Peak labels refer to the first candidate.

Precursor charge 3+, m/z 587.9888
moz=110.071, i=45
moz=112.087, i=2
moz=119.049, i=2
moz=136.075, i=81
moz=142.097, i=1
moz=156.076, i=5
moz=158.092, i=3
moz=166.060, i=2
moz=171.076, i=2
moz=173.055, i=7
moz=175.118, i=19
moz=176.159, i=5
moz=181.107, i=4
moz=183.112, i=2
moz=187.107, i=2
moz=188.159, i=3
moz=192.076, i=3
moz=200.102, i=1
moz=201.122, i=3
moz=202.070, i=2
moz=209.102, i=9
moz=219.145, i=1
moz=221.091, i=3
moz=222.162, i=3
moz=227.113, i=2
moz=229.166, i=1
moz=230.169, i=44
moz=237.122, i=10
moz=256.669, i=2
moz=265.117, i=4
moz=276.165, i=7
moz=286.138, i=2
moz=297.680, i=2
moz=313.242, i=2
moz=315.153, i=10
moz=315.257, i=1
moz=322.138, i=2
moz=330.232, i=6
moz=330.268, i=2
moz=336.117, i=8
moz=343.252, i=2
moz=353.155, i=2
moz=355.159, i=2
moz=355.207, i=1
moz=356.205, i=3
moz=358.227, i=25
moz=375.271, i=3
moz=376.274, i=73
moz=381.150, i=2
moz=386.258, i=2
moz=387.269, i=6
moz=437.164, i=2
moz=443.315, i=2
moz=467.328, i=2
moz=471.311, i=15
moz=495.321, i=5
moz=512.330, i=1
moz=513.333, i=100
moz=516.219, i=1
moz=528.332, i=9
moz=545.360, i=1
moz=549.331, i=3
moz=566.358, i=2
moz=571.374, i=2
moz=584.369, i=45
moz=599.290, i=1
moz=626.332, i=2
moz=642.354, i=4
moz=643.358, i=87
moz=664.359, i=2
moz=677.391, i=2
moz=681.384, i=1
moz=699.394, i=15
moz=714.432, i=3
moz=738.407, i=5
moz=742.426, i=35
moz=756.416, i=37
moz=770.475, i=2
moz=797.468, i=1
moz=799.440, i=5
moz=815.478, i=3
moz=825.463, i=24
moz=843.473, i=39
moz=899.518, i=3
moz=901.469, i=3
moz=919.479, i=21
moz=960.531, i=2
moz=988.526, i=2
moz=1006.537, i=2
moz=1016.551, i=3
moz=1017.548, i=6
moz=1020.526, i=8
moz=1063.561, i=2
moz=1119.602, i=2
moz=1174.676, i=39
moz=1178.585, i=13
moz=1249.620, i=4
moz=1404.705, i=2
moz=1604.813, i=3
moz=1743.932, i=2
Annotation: 376.27 y1, 513.33 y2, 584.37 y3, 699.39 y4, 756.42 y5, 919.48 y6, 1020.53 y7, 1119.60 y8, 358.23 b1, 471.31 b2, 528.33 b3, 643.36 b4, 742.43 b5, 843.47 b6, 1006.54 b7, 1063.56 b8, 1178.59 b9, 1249.62 b10, 495.32 y2-H2O, 566.36 y3-H2O, 681.38 y4-H2O, 738.41 y5-H2O, 901.47 y6-H2O, 626.33 b4-NH3, 825.46 b6-H2O, 988.53 b7-H2O, 330.23 a1, 443.32 a2, 714.43 a5, 815.48 a6, 173.06 int. GD, 181.11 int. AH-CO, 183.11 int. VT-H2O, 201.12 int. VT, 209.10 int. AH, 221.09 int. YG, 237.12 int. TY-CO, 265.12 int. TY, 286.14 int. IGD, 322.14 int. TYG, 336.12 int. YGD, 381.15 int. GDAH, 437.16 int. TYGD, 110.07 imm H, 136.08 imm Y, 230.17 tag ion
Plausible peptides:
  (tmt)-QIGDVTYGDAHK(tmt) [99%]
Mods: a TMT 6/10/11-plex tag on the N-terminus and a TMT 6/10/11-plex tag on K12 | Monoisotopic mass: 1760.9463 Da | Mass error: -1.0 ppm | Intensity explained: 81% | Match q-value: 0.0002 | Source protein: RRM domain-containing protein (NEMVEDRAFT_v1g199162, A7RM69) | Organism: Nematostella vectensis | Observed mass: 1760.945 Da | Order taken from the database: none

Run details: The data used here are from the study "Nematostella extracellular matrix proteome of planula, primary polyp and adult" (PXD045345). Species sampled: Nematostella vectensis. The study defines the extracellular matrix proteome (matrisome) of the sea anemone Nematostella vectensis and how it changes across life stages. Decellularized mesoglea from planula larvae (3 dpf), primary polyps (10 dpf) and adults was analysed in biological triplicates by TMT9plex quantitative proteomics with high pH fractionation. Sample conditions: material: decellularized mesoglea (extracellular matrix). The digestion used trypsin. Mass spectrometer: Q Exactive.